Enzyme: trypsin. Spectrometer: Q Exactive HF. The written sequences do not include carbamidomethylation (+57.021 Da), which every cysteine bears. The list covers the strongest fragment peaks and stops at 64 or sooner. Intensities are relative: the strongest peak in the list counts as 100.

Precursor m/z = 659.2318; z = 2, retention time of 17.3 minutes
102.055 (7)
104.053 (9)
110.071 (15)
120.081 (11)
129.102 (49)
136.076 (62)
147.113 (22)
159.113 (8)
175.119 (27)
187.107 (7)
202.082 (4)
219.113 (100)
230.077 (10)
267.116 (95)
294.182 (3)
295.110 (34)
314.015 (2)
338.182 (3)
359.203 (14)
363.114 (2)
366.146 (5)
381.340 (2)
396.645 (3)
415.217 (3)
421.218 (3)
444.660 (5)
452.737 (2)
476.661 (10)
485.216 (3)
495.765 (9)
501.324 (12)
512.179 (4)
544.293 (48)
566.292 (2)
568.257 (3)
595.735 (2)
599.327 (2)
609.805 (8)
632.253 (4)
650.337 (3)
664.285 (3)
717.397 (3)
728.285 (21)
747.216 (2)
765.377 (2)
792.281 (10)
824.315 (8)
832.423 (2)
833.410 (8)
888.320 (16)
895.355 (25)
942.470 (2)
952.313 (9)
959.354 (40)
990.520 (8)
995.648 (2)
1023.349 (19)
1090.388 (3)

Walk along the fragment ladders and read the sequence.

For the precursor at m/z 659.2318 in charge state 2+, the neutral mass is 1316.449 Da.

y series | from C-terminus | start H2O + H+ (19.018):
y1 175.119: +156.101 = R
y2 338.182: +163.063 = Y
y3 485.216: +147.034 = M(+15.99)
y4 632.253: +147.037 = M(+15.99)
y5 792.281: +160.028 = C(+57.02)
y6 952.313: +160.032 = C(+57.02)
y7 1023.349: +71.036 = A
Last y ion to whole peptide (MH+): 294.11 = a mass that would fit F + M(+15.99), or M + Y

Here is the b series, read from the N-terminus and starting from a proton (1.007):
b2 295.110: +294.103 = a mass that would fit F + M(+15.99), or M + Y
b3 366.146: +71.036 = A

From these steps alone: [294.103]ACCM[Oxidation]M[Oxidation]YR.

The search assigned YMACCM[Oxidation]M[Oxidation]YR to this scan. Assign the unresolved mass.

YM accounts for the 294.103 gap (calc. 294.104).
Whole peptide: calculated 1316.448 Da, measured 1316.449.

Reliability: 99%
Fragment assignments: 267.12 = a2+, 136.08 = Imm-Y, 959.35 = y7-CH4SO+, 295.11 = b2+, 175.12 = y1+, 728.29 = y5-CH4SO+, 1023.35 = y7+, 888.32 = y6-CH4SO+, 792.28 = y5+, 476.66 = y6++, 104.05 = Imm-M, 952.31 = y6+, 444.66 = y6-CH4SO++, 366.15 = b3+, 512.18 = y7++, 632.25 = y4+, 485.22 = y3+, 396.65 = y5++, 338.18 = y2+, 1090.39 = y8-CH4SO+, 568.26 = y4-CH4SO+, 421.22 = y3-CH4SO+, 363.11 = internal-MAC